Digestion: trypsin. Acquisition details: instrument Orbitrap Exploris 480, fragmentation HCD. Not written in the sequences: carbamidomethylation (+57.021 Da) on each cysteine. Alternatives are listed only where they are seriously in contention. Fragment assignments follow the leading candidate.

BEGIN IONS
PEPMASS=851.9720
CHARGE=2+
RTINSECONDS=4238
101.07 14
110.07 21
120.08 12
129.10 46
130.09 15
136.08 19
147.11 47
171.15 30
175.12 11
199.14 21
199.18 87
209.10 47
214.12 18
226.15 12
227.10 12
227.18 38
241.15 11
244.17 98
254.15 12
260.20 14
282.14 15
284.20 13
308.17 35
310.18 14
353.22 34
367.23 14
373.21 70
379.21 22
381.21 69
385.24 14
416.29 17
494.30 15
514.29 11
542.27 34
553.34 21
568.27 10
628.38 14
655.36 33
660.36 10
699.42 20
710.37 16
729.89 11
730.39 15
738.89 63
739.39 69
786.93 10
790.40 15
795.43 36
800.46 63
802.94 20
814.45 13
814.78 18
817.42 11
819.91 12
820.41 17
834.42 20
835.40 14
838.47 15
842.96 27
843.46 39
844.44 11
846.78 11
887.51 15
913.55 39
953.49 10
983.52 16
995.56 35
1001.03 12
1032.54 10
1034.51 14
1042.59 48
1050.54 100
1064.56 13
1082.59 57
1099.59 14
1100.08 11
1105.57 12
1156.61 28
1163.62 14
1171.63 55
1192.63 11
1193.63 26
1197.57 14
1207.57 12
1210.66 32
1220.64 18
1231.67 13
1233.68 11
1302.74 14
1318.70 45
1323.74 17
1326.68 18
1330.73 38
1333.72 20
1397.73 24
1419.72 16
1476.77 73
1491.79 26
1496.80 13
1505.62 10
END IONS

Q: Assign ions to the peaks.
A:
y1 +K: 147.11
y3 +PE: 373.21
y5 +RV: 628.38
y6 +A: 699.42
y7 +T: 800.46
y8 +I: 913.55
y9 +E: 1042.59
y10 +E: 1171.63
y11 +F: 1318.70
y12^2 +T: 710.37
y13 +G: 1476.77
y13^2: 738.89
y14^2 +I: 795.43
b2 +II: 227.18
b3 +G: 284.20
b4 +T: 385.24
b7 +FEE: 790.40
b11: 1231.67
b12 +V: 1330.73
y1-18: 129.10
y1-17: 130.09
b4-18: 367.23
a2: 199.18
a12: 1302.74
parent-18^2: 842.96
parent-17^2: 843.46
imm(F): 120.08
y13^2 13C: 739.39

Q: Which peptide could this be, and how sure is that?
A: IIGTFEEITARVPEK (0.99)

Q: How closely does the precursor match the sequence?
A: The error is -0.4 ppm relative to the theoretical m/z of 851.9723.

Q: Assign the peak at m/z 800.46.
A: Assignment for m/z 800.46: y7, i.e. the last 7 residues (TARVPEK), charge 1+.

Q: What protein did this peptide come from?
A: Large ribosomal subunit protein uL2 (rplB, A0A139L2U1, Bacteroides intestinalis), residues 17 to 31.

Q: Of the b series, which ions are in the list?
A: b2, b3, b4, b7, b11 and b12.